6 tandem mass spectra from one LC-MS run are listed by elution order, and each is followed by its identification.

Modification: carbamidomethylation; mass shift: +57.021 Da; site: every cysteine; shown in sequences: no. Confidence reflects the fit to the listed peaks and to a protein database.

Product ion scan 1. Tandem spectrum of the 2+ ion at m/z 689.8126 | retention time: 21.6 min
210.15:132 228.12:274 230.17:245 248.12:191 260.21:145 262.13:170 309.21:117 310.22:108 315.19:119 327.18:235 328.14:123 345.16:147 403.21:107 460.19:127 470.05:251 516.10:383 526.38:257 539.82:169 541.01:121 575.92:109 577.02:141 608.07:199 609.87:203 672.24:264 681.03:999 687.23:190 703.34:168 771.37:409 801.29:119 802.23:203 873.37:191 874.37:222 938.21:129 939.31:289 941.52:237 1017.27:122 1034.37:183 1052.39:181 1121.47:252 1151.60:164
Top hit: VDM[+15.9949]ENAGADVVDK 90%
Formula: C55H91N15O24S
Intensity explained: 19%
From protein: General stress protein 18 (yfkM, P80876)
Measured neutral mass: 1377.611 Da
Peaks accounted for: y2 = 262.13, y4 = 460.19, parent-18^2 = 681.03, y7 = 703.34, y10 = 1017.27

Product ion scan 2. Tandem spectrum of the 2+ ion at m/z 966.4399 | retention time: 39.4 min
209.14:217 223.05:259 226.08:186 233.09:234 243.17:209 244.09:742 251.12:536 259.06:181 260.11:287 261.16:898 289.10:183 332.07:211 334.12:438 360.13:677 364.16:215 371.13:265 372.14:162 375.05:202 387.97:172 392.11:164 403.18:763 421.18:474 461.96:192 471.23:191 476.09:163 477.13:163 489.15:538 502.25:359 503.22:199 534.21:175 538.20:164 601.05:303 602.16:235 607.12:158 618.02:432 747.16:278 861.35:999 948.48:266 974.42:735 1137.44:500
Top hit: AVYSMQDYINEEEVNK 99%
Formula: C83H126N20O31S
Intensity explained: 56%
From protein: SPbeta prophage-derived uncharacterized protein YopR (yopR, O34558)
Measured neutral mass: 1930.865 Da
Peaks accounted for: y2-18 = 243.17, y2-17 = 244.09, y2 = 261.16, b3 = 334.12, y3 = 360.13, b4-18 = 403.18, b4 = 421.18, y4-18 = 471.23, y4 = 489.15, b5-18 = 534.21, y6 = 747.16, y7 = 861.35, y8 = 974.42, y9 = 1137.44

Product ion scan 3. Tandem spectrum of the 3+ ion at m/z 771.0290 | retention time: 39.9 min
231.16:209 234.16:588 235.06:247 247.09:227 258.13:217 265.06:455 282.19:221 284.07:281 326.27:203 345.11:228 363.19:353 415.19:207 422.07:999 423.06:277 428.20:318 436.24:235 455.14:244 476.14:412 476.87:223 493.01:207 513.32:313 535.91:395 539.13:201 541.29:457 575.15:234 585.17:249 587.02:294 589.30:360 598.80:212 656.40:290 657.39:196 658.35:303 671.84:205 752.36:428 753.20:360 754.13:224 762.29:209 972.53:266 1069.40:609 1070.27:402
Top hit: EYM[+15.9949]VSTKEEEPGYYLLESK 99%
Formula: C103H155N21O37S
Intensity explained: 49%
From protein: Putative lipoprotein YvcA (yvcA, O06965)
Measured neutral mass: 2310.065 Da
Peaks accounted for: y2 = 234.16, a2 = 265.06, y3-18 = 345.11, y3 = 363.19, b3-18 = 422.07, b3-18+i = 423.06, b7^2 = 428.20, y4 = 476.14, b8^2 = 493.01, b4 = 539.13, y5 = 589.30, y6 = 752.36, y8 = 972.53, y9 = 1069.40, y9+i = 1070.27

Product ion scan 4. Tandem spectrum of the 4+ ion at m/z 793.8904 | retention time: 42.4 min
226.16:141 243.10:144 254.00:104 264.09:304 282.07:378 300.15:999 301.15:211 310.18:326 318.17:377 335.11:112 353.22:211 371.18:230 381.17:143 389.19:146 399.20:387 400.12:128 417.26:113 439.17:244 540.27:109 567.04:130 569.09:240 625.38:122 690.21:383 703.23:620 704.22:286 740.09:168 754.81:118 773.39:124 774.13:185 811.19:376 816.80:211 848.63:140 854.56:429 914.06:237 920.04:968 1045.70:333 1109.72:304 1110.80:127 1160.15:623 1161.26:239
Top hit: ESTVPVLETGAGNCHIFIDETAKPQMAEK 90%
Formula: C136H218N36O47S2
Intensity explained: 38%
From protein: Gamma-glutamyl phosphate reductase (proA, P39821)
Measured neutral mass: 3171.532 Da
Peaks accounted for: b3-18 = 300.15, b3 = 318.17, a4 = 389.19, b4-18 = 399.20, b4-18+i = 400.12, b4 = 417.26, y10^2 = 567.04, y6 = 703.23, y6+i = 704.22, y20^3 = 740.09, y21^3 = 773.39, y14^2 = 811.19, y23^3 = 854.56

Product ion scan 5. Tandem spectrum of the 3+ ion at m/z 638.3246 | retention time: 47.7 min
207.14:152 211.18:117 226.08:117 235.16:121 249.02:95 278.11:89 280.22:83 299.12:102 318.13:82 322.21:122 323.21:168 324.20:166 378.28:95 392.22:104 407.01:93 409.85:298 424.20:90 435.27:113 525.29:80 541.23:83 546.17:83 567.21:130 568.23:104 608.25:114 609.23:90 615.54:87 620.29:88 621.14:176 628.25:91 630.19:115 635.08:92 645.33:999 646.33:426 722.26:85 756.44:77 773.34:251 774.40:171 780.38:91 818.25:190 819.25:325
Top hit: YATAGGGGYENVQPLLFR 90%
Formula: C87H129N23O26
Intensity explained: 44%
From protein: Amidophosphoribosyltransferase (purF, P00497)
Measured neutral mass: 1911.952 Da
Peaks accounted for: a2 = 207.14, b2 = 235.16, b3-18 or b8^2 = 318.13, y2 = 322.21, y5^2 = 323.21, b4 = 407.01, y3 = 435.27, b13^2 or b8 = 635.08, y5 = 645.33, y5+i = 646.33, y6-17 = 756.44, y6 = 773.34

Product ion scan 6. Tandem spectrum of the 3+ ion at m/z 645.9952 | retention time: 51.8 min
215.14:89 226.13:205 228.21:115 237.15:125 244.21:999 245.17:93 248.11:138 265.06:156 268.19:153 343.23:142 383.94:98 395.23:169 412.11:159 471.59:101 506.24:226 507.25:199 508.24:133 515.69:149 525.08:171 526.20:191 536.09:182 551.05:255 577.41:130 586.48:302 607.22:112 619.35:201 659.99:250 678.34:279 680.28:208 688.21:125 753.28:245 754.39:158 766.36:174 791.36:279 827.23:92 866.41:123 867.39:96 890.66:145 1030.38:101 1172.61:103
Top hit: VHGLTGDFNEINIMFTK 99%
Formula: C87H134N22O26S
Intensity explained: 20%
From protein: Copper transport protein CutJ (cutJ, C0SP95)
Measured neutral mass: 1934.964 Da
Peaks accounted for: b2 = 237.15, y2 = 248.11, y3 = 395.23, y4 = 526.20, b10^2 = 536.09, b7 = 680.28, y6 = 753.28, b8 = 827.23, y7 = 866.41

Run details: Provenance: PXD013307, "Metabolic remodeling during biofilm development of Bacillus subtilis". The sample originates from Bacillus subtilis subsp. subtilis NCIB 3610 = ATCC 6051 = DSM 10. Sample conditions: strain: NCIB 3610; material: pellicle biofilm cells; time: 32 h. The sample was digested using trypsin. MS/MS fragmentation: HCD. Fragments were measured at unit resolution, so match them within 0.5 m/z.